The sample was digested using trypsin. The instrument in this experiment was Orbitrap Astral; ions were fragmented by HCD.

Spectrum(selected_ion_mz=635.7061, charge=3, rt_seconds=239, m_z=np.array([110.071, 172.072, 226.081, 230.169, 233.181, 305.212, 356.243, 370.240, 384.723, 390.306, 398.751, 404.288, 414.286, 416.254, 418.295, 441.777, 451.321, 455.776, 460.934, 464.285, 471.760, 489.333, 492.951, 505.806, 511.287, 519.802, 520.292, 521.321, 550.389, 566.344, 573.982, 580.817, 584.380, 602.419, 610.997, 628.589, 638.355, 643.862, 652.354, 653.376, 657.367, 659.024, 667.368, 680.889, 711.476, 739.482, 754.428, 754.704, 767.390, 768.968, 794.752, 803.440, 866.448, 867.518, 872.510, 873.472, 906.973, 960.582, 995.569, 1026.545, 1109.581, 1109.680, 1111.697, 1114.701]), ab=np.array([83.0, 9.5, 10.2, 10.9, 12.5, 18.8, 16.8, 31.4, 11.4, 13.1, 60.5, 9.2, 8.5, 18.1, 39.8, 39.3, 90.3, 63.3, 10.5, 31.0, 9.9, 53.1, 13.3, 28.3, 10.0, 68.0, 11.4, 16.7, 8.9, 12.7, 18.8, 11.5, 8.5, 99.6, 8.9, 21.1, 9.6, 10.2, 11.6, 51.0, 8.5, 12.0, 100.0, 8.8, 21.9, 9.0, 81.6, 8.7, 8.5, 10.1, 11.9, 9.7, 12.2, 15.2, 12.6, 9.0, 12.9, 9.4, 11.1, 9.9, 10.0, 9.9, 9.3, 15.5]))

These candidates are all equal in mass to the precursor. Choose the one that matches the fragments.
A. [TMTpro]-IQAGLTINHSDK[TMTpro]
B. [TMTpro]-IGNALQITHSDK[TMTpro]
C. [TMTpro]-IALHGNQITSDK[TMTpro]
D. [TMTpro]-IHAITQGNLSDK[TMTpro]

(C)

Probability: 99%
Fragment annotation: 110.07 is immonium H, 172.07 is int(GN), 305.21 is whole tag, 370.24 is b4++, 390.31 is a1, 398.75 is b5++, 418.30 is b1, 451.32 is y1, 455.78 is b6++, 489.33 is b2, 511.29 is b7-NH3++, 519.80 is b7++, 566.34 is y2, 602.42 is b3, 652.35 is y9++, 653.38 is y3, 739.48 is b4, 754.43 is y4, 867.52 is y5, 995.57 is y6